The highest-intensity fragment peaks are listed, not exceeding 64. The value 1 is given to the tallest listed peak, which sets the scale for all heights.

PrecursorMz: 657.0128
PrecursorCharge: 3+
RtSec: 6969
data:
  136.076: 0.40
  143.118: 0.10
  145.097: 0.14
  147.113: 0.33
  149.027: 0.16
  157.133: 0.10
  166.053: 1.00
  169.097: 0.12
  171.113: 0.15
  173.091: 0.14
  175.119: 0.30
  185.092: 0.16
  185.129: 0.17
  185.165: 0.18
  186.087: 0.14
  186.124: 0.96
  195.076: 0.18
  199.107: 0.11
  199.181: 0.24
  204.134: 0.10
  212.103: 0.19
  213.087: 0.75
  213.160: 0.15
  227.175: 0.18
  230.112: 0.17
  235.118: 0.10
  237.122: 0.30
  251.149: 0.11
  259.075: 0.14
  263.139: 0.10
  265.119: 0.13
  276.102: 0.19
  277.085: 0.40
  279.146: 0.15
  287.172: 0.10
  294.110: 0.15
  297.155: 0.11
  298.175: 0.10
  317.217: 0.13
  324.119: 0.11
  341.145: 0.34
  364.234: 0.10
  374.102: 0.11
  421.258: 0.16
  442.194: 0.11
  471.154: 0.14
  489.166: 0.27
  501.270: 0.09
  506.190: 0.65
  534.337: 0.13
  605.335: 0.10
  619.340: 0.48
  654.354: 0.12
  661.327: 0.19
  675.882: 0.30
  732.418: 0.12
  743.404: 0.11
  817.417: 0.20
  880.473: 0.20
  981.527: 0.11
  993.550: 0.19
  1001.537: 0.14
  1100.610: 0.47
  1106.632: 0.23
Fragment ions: 166.053 y1; 294.110 y2; 506.190 y4; 173.091 b2; 230.112 b3; 654.354 b7; 817.417 b8; 1001.537 b10; 501.270 b10^2; 1100.610 b11; 619.340 b12^2; 675.882 b13^2; 732.418 b14^2; 276.102 y2-H2O; 277.085 y2-NH3; 442.194 y4-CH4SO; 489.166 y4-NH3; 212.103 b3-H2O; 145.097 a2; 287.172 int(TGK); 297.155 int(PAQ); 341.145 int(PDQ); 364.234 int(HII); 136.076 immonium Y
Best hit: ATGKPAQYIAVHIIPDQM(+15.99)
Estimated probability: 99%
Elemental formula: C88H141N23O26S
Calculated monoisotopic mass: 1968.0139 Da
Error: +1.4 ppm
Peptide ends: one end was not made by the enzyme
Order not fixed by the main ion series: A1-T2, K4-Q7, I9-A10, P15-D16

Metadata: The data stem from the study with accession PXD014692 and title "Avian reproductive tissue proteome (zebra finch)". In terms of species, the sample is from Taeniopygia guttata. The sample: run type: fraction series; extract: RIPA buffer protein extract, SDS-PAGE in-gel tryptic digest. Enzyme: trypsin. MS/MS on Q Exactive, fragmentation by HCD.